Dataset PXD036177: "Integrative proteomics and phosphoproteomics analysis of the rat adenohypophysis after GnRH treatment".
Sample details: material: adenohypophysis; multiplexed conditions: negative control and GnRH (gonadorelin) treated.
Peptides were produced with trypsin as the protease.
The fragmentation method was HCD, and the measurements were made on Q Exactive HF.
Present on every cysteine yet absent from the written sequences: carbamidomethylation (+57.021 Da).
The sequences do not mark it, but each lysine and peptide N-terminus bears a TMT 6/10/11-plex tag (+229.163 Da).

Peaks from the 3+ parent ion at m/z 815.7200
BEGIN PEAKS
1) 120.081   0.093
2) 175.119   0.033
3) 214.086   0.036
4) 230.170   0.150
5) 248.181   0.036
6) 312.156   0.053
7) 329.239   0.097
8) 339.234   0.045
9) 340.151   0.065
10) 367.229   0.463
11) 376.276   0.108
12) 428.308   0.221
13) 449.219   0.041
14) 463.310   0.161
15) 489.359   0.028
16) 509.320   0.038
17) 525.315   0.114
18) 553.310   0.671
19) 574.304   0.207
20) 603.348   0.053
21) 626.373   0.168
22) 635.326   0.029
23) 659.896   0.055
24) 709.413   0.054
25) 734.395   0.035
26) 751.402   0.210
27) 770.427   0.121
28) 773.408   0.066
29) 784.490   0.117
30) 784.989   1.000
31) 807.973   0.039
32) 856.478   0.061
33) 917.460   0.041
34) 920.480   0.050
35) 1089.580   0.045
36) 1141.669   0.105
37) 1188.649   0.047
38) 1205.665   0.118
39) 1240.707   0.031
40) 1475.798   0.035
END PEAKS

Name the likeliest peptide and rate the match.
  NTEPVM[Oxidation]DSDGSFFM[Oxidation]YSK (high, 99%)

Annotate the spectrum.
376.28 is y1 +K; 463.31 is y2 +S; 626.37 is y3 +Y; 773.41 is y4 +M[Oxidation]; 920.48 is y5 +F; 574.30 is b3 +NTE; 770.43 is b5 +PV; 917.46 is b6 +M[Oxidation]; 709.41 is y4-CH4SO; 856.48 is y5-CH4SO; 120.08 is immonium F; 230.17 is whole tag

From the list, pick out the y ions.
y1, y2, y3, y4 and y5.

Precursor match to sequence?
The calculated m/z equals 815.7167; accordingly, the error equals +4.1 ppm.

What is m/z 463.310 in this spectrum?
The signal at m/z 463.310 corresponds to y2, namely the last 2 residues (SK), charge 1+.